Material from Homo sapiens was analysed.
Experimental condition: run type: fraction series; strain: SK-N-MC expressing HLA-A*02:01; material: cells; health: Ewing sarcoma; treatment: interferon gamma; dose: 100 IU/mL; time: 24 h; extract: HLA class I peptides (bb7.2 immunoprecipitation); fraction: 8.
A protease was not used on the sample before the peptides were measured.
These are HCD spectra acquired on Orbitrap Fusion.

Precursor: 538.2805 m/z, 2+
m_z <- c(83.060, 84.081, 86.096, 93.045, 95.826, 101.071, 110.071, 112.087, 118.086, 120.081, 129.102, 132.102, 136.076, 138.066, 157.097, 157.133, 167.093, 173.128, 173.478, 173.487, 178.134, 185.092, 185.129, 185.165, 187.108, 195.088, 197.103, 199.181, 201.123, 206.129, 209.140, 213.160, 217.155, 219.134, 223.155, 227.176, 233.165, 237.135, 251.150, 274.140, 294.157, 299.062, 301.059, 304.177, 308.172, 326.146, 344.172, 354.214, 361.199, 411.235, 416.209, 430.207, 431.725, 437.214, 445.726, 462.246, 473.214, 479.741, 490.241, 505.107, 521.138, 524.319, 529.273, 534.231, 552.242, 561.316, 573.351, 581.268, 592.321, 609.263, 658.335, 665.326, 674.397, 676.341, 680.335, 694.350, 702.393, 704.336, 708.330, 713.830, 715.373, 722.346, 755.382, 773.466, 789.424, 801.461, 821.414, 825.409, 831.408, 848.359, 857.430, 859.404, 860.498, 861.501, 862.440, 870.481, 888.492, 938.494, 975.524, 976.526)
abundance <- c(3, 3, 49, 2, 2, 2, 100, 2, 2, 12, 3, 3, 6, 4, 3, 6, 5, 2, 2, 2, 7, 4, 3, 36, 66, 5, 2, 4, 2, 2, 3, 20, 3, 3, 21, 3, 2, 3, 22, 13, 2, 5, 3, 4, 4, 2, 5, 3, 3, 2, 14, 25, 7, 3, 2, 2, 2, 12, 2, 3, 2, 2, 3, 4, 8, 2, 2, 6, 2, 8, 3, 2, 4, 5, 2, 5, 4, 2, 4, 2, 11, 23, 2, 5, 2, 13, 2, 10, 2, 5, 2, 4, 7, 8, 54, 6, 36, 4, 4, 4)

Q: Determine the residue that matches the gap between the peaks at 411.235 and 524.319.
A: The separation is 113.084, consistent with leucine or isoleucine (L/I) at residue mass 113.084.

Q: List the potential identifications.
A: HLADDLGHVV [near certain]

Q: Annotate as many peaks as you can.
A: 118.086: y1; 217.155: y2; 354.214: y3; 411.235: y4; 524.319: y5; 825.409: y8; 938.494: y9; 251.150: b2; 437.214: b4; 552.242: b5; 665.326: b6; 722.346: b7; 859.404: b8; 430.207: b8++; 479.741: b9++; 304.177: b3-H2O; 534.231: b5-H2O; 704.336: b7-H2O; 223.155: a2; 694.350: a7; 831.408: a8; 529.273: p-H2O++; 294.157: int(GHV); 308.172: int(LGH); 86.096: immonium L/I; 110.071: immonium H

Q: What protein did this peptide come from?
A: Large ribosomal subunit protein mL50 (MRPL50, Q8N5N7), residues 103 to 112.

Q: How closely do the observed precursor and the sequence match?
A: m/z (calc) = 538.2802; error = +0.6 ppm.

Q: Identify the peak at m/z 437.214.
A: The m/z 437.214 peak is b4, meaning the first 4 residues (HLAD), charge 1+.

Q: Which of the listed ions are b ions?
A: b2, b4, b5, b6, b7, b8 and b9.